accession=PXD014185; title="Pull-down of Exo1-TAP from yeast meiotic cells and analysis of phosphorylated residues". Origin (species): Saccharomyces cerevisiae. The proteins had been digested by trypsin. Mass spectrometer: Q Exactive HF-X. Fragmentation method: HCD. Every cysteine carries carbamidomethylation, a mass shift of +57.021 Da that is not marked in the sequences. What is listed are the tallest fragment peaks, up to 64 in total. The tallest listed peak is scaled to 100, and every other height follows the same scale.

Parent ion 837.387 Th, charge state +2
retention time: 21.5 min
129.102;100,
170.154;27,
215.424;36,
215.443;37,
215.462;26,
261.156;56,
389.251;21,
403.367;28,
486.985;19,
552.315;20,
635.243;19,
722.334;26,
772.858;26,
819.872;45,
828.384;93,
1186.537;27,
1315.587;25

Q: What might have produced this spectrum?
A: ETKENDEEFYKNK, 99%

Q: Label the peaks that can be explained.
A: 129.102 [y1-H2O]; 261.156 [y2]; 389.251 [y3]; 552.315 [y4]; 722.334 [y11^2]; 772.858 [y12^2]; 828.384 [p-H2O^2]; 1186.537 [y9]; 1315.587 [y10]

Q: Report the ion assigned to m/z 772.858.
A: At m/z 772.858: y12^2, corresponding to the last 12 residues (TKENDEEFYKNK), charge 2+.

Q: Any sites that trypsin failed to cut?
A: Count: 2. Location: after K3 and K11.